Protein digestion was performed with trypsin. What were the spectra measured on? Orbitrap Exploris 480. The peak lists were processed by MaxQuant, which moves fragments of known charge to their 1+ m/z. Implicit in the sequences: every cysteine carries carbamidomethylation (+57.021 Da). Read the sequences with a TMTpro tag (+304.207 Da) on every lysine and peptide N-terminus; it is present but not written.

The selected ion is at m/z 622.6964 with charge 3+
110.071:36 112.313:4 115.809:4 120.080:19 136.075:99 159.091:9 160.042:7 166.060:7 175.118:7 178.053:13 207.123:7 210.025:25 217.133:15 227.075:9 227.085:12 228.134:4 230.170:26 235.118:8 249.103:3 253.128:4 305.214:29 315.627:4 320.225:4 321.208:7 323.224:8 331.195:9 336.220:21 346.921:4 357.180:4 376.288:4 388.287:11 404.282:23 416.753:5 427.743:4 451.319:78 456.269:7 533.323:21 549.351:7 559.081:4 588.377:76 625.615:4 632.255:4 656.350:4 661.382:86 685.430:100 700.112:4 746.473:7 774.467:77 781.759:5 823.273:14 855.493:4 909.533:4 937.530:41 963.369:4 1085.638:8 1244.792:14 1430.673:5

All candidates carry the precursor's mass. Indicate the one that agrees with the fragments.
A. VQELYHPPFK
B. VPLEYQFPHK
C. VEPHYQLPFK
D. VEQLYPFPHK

Option: D; peptide: VEQLYPFPHK. Ion matches (b and y): 5 for A, 5 for B, 3 for C and 9 for D.

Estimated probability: 99%
Ion assignments: y(1) (451.32); y(2) (588.38); y(3) (685.43); y(4)^2 (416.75); b(1) (404.28); b(2) (533.32); b(3) (661.38); b(4) (774.47); b(5) (937.53); a(1) (376.29); a(4) (746.47); a(5) (909.53); int PH-28 (207.12); int PH (235.12); imm. H (110.07); imm. F (120.08); imm. Y (136.08); tag ion (305.21)